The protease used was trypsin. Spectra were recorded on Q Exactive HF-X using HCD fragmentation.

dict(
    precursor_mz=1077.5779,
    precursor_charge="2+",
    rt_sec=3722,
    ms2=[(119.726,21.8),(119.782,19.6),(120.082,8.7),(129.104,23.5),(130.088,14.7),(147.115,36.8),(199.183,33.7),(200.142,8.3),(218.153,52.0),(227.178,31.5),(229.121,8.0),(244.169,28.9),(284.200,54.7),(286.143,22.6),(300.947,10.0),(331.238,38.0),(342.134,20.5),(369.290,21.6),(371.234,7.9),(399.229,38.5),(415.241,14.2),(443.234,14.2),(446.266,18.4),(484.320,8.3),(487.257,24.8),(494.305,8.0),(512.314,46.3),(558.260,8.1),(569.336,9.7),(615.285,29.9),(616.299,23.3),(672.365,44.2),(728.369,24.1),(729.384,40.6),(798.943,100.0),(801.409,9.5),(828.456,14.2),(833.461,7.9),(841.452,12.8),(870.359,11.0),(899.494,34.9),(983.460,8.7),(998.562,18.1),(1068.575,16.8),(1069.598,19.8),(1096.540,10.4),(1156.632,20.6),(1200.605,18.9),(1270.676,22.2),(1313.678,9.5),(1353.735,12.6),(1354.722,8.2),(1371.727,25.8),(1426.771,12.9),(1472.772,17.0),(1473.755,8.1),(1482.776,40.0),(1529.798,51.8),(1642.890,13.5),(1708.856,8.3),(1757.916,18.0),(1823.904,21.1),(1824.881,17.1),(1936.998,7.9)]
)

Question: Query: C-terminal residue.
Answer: Lysine (K)

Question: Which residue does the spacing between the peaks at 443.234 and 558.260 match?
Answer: gap=115.026; residue=aspartate (D); residue mass=115.027

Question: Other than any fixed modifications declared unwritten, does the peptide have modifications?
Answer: Yes, as follows: cyclisation to pyroglutamate on the N-terminus.

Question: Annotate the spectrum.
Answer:
ion	m/z
y(1)	147.115
y(2)	218.153
y(3)	331.238
y(4)	446.266
y(6)	672.365
y(7)	801.409
y(11)	1200.605
y(12)	1313.678
y(13)	1426.771
y(15)++	798.943
b(4)	443.234
b(5)	558.260
b(6)	615.285
b(7)	728.369
b(8)	841.452
b(13)	1353.735
b(14)	1482.776
b(17)	1823.904
b(18)	1936.998
y(1)-H2O	129.104
y(1)-NH3	130.088
y(2)-H2O	200.142
a(4)	415.241
precursor-H2O++	1068.575
int IDG	286.143
int PED	342.134
int IDGI	399.229
imm F	120.082

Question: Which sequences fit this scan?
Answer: (pyro)-QAFIDGILLGRGEEPEDIAK
Probability correct: 90%
Next best: none close
Apparently also in the isolation window: IIGIDLGTTNSAVAVLEGGEPK, 2+, precursor 1077.60. Ions: b(2) 227.178, y(2) 244.169, b(3) 284.200, y(5) 487.257, b(5) 512.314, y(6) 616.299, y(7) 729.384, y(8) 828.456, y(9) 899.494, b(10) 998.562, y(11) 1069.598, b(12) 1156.632, y(13) 1270.676, y(14) 1371.727, y(15) 1472.772, y(16) 1529.798, y(17) 1642.890, y(18) 1757.916